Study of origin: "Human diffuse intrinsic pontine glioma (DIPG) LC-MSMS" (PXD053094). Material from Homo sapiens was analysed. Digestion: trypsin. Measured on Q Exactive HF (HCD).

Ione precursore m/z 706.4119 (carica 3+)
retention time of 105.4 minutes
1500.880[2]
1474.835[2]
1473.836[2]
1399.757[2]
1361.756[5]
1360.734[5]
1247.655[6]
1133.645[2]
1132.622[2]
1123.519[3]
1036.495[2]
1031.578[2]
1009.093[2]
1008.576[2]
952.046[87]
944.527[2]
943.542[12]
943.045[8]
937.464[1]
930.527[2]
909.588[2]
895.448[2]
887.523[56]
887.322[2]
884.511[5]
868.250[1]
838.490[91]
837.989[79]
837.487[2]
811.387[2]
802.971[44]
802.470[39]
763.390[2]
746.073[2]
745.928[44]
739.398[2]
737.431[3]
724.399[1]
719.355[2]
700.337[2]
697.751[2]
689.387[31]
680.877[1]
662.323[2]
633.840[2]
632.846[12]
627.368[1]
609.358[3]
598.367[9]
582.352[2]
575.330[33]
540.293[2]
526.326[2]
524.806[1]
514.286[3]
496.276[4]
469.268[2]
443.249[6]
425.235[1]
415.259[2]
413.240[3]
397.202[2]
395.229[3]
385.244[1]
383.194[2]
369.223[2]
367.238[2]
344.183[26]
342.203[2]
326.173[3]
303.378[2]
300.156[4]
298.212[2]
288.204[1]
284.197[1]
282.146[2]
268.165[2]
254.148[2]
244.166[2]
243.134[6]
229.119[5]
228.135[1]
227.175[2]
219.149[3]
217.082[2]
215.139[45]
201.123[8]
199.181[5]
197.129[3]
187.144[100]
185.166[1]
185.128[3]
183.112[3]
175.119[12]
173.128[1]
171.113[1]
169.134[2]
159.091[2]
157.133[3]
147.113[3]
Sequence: TLEVALLLDTFFRPLNVR - 0.99
Chemical formula: C99H161N25O26
Calculated monoisotopic mass: 2116.2045 Da
Mass error: +4.4 ppm
Bond coverage: 11 of 17
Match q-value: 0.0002
Protein's organism: Homo sapiens
Observed mass: 2116.214 Da
Residues the ladder does not order: T1-L2, F11-R13, P14-V17
Assigned peaks:
157.13	internal-AL-CO
171.11	internal-VA
175.12	y1
185.13	internal-AL
187.14	a2
197.13	b2-H2O
199.18	internal-LL-CO
201.12	internal-EV-CO
215.14	b2
217.08	internal-DT
227.18	internal-LL
228.14	internal-LN
229.12	internal-EV
243.13	internal-LE
282.15	internal-EVA-H2O
284.20	internal-VAL
298.21	internal-ALL
300.16	internal-EVA
326.17	b3-H2O
342.20	internal-LEV
344.18	b3
369.22	y6-NH3++
413.24	internal-LEVA
425.24	b4-H2O
443.25	b4
496.28	b5-H2O
514.29	b5
524.81	y8++
575.33	y9++
598.37	y5
609.36	b6-H2O
627.37	b6
632.85	y10++
680.88	y11-NH3++
689.39	y11++
745.93	y12++
802.47	y13++
802.97	y13++ isotope
837.99	y14++
838.49	y14++ isotope
884.51	y7-NH3
887.52	y15++
943.05	y16-H2O++
943.54	y16-H2O++ isotope
952.05	y16++
1031.58	y8-NH3
1132.62	y9-NH3
1247.66	y10-NH3
1360.73	y11-NH3